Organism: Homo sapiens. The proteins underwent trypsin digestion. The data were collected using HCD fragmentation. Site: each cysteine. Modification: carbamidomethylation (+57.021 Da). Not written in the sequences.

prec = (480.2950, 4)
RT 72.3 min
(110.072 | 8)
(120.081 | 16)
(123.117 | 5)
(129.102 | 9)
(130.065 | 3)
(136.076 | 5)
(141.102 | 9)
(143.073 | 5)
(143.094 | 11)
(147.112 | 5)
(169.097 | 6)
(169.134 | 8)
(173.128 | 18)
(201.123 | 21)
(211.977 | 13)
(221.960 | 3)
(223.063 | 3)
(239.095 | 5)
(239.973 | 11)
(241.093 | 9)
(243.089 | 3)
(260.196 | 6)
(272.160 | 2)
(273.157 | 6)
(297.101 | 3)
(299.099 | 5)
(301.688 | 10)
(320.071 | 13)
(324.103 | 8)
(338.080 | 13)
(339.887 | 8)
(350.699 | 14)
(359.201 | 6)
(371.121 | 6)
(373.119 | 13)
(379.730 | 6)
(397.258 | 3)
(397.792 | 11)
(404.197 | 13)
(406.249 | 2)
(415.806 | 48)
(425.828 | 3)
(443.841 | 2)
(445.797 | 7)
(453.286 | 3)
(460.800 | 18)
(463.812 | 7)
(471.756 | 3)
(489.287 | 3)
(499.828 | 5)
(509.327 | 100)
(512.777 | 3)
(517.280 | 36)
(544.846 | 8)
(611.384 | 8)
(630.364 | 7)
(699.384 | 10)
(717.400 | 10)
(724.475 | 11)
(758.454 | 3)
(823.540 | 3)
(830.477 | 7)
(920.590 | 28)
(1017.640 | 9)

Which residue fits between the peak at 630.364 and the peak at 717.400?
Observed difference: 87.036. Matching residue: serine (S). Residue mass: 87.032.

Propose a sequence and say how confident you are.
KQM[Oxidation]LISLAPPVLTLHLK (confidence 0.99)

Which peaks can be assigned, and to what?
110.072: Imm-H, 120.081: b_2-H2O²⁺, 129.102: y_1-H2O, 141.102: int. AP-CO, 147.112: y_1, 169.097: int. AP, 173.128: int. IS-CO, 201.123: int. IS, 260.196: y_2, 272.160: int. SLA, 339.887: y_9³⁺, 359.201: b_6²⁺, 397.258: y_3, 404.197: b_3, 460.800: y_8²⁺, 489.287: a_4, 509.327: y_9²⁺, 517.280: b_4, 544.846: y_10²⁺, 611.384: y_5, 630.364: b_5, 699.384: b_6-H2O, 717.400: b_6, 724.475: y_6, 823.540: y_7, 830.477: b_7, 920.590: y_8, 1017.640: y_9